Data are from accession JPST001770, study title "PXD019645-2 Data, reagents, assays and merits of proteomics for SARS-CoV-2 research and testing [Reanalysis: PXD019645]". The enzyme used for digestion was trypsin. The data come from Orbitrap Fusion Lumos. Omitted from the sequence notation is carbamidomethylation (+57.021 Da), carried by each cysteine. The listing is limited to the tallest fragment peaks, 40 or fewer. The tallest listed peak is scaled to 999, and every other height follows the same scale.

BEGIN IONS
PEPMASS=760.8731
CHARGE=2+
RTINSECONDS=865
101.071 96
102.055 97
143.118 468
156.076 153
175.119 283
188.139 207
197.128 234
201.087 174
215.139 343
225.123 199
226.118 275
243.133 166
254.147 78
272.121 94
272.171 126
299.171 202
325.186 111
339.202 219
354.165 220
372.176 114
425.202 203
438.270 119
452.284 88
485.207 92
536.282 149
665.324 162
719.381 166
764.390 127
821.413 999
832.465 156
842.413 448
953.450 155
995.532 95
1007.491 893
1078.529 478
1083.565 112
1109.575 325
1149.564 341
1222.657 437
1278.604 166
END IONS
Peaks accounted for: y1 +R = 175.119, y4 +VFD = 536.282, y5 +E = 665.324, y6 +V = 764.390, y7 +G = 821.413, y8 +W = 1007.491, y9 +A = 1078.529, y10 +A = 1149.564, y11 +E = 1278.604, b2 +EL = 243.133, b3 +E = 372.176, b2-H2O = 225.123, b3-H2O = 354.165, b4-H2O = 425.202, a1 = 102.055, a2 = 215.139, internal EA = 201.087, internal EAA = 272.121
Hits:
1. ELEAAWGVEVFDR [99%]
Modified residues: none | Precursor mass error: +0.6 ppm | Bonds covered: 9 of 12 | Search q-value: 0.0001